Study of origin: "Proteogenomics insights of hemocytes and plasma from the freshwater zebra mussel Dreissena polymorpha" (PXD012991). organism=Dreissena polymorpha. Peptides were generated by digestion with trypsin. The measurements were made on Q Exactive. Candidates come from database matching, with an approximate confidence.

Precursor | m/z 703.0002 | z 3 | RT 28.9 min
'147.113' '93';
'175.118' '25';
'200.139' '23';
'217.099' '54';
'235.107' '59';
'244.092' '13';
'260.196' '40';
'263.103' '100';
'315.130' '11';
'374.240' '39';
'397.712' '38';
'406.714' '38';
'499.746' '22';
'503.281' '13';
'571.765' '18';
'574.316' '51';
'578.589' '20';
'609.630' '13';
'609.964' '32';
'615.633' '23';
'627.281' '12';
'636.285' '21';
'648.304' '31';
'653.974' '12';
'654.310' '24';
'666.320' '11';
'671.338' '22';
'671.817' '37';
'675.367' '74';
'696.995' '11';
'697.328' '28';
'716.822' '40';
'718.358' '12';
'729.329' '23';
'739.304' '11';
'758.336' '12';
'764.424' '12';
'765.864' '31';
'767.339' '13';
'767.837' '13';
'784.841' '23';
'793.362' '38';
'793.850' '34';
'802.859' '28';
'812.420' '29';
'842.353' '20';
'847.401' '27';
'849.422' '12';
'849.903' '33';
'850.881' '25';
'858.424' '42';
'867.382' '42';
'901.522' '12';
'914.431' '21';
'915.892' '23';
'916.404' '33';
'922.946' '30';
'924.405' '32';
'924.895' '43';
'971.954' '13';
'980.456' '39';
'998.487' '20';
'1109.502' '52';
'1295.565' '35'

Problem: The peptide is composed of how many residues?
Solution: It has 18 residues.

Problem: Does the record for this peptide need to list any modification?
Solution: No, none to report.

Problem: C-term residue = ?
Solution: Lysine (K)

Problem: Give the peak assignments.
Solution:
147.113 y(1)
260.196 y(2)
374.240 y(3)
503.281 y(4)
574.316 y(5)
675.367 y(6)
812.420 y(7)
406.714 y(7)++
998.487 y(9)
499.746 y(9)++
765.864 y(13)++
858.424 y(15)++
922.946 y(16)++
615.633 y(16)+++
980.456 y(17)++
653.974 y(17)+++
263.103 b(2)
847.401 b(7)
1109.502 b(9)
1295.565 b(11)
716.822 b(12)++
767.339 b(13)++
802.859 b(14)++
867.382 b(15)++
924.405 b(16)++
397.712 y(7)-H2O++
849.422 y(15)-H2O++
849.903 y(15)-NH3++
914.431 y(16)-NH3++
758.336 b(13)-H2O++
793.850 b(14)-H2O++
915.892 b(16)-NH3++
235.107 a(2)
696.995 precursor-H2O+++
697.328 precursor-NH3+++
244.092 EN internal
315.130 AEN internal
654.310 y(17)+++ isotope
767.837 b(13)++ isotope

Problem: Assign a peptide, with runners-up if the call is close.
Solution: FDEGKNRFDGEHTAENLK (99%)